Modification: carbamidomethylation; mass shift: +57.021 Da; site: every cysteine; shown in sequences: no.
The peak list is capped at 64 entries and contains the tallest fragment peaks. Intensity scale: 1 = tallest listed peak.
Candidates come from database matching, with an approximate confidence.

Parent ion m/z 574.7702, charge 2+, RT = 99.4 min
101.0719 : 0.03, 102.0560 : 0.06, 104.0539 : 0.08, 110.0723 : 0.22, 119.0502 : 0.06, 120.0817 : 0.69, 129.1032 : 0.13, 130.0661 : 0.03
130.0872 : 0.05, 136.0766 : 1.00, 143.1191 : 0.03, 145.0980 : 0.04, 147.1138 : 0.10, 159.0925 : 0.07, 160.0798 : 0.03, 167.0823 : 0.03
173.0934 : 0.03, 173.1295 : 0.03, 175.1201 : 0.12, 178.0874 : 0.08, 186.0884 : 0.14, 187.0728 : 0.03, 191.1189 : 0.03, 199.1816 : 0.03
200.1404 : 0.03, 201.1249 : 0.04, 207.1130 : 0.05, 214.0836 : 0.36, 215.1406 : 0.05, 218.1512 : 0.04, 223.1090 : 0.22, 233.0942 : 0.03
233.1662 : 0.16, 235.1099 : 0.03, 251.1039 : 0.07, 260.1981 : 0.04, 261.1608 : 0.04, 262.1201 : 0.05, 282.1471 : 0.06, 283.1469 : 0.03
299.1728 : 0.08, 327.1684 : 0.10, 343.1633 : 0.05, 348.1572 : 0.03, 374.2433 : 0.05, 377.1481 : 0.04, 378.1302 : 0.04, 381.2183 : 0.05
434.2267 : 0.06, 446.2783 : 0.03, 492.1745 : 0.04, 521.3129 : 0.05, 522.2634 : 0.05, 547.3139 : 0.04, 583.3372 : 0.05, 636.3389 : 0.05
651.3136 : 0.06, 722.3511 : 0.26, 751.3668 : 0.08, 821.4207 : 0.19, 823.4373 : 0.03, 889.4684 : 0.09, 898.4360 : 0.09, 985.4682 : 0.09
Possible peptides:
- YSFDDFNIK | almost certain
Modifications: none
Elemental formula: C54H73N11O17
Precursor error: +6.3 ppm
Explained intensity: 49%
Protein: Lysophosphatidic acid acyltransferase (CAALFM_C104110WA, A0A1D8PD80)
Residues: 210-218
Order not fixed by the main ion series: none
Identified fragments: 120.0817 = immonium F, 129.1032 = y1-H2O, 130.0872 = y1-NH3, 136.0766 = immonium Y, 147.1138 = y1, 207.1130 = SF-CO internal, 223.1090 = a2, 233.0942 = b2-H2O, 235.1099 = SF internal, 251.1039 = b2, 260.1981 = y2, 261.1608 = y4^2+, 262.1201 = FN internal, 374.2433 = y3, 377.1481 = DFN internal, 378.1302 = FDD internal, 492.1745 = DDFN internal, 521.3129 = y4, 636.3389 = y5, 751.3668 = y6, 898.4360 = y7, 985.4682 = y8

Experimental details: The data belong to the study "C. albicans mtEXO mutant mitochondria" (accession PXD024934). Taxon: Candida albicans. Sample details: material: isolated mitochondria; extract: FASP trypsin digest. Proteins were subjected to digestion with trypsin. Which instrument and fragmentation? LTQ Orbitrap Elite and HCD.